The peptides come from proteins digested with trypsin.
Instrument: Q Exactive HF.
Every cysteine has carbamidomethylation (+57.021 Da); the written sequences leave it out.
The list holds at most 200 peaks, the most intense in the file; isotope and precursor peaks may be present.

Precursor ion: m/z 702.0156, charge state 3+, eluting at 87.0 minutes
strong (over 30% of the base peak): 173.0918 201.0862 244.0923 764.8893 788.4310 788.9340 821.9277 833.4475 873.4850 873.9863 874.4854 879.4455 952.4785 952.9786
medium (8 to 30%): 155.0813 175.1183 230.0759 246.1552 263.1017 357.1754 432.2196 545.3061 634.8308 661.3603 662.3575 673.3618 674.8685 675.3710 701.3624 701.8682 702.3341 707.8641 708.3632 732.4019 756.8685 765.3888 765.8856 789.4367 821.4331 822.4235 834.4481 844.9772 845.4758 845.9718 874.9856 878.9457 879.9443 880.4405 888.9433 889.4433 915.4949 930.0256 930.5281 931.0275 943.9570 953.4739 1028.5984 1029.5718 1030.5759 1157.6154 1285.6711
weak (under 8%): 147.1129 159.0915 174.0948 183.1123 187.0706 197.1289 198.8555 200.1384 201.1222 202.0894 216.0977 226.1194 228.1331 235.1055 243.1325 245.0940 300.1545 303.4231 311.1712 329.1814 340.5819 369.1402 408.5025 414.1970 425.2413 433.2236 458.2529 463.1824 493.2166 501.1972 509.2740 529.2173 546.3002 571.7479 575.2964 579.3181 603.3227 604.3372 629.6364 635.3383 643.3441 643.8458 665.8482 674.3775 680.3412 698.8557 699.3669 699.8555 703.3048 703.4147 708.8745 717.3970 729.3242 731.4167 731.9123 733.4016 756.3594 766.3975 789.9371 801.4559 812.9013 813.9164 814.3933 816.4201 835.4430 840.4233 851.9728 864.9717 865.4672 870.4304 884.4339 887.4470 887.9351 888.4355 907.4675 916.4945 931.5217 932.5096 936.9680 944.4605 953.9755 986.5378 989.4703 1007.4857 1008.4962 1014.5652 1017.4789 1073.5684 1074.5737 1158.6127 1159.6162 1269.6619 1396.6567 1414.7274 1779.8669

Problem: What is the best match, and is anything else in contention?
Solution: AEFDLNEQEINKQLGEAR 0.99

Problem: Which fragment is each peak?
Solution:
a2	173.09
a2 M+1	174.09
y1	175.12
b2	201.09
b2 M+1	202.09
y2	246.16
LGE internal	300.15
y4	432.22
y4 M+1	433.22
y8++	458.25
b4	463.18
NEQE internal	501.20
y5	545.31
y10++	579.32
y11-NH3++	634.83
y11-NH3++ M+1	635.34
y11++	643.34
y11++ M+1	643.85
y6	673.36
y12-H2O++	698.86
y12++	707.86
y12++ M+1	708.36
y13++	764.89
y13++ M+1	765.39
y13++ M+2	765.89
y7	801.46
y14++	821.43
y14++ M+1	821.93
y14++ M+2	822.42
y15-NH3++	870.43
y15++	878.95
y15++ M+1	879.45
y15++ M+2	879.94
y15++ M+3	880.44
y8	915.49
y8 M+1	916.49
y16-NH3++	943.96
y16-NH3++ M+1	944.46
y16++	952.48
y16++ M+1	952.98
y16++ M+2	953.47
y16++ M+3	953.98
y17-NH3++	1008.50
y9	1028.60
y10	1157.62
y10 M+1	1158.61
y10 M+2	1159.62
y11	1285.67
y12	1414.73
Probable co-eluting peptide: GGELGINIRYPVTAGSQTIR, charge 3, m/z 701.39; its peaks: b3 244.09, b4 357.18, b5 414.20, y5 604.34, y6 661.36, y7 732.40, y8 833.45, y9 932.51, y10 1029.57, b10 1073.57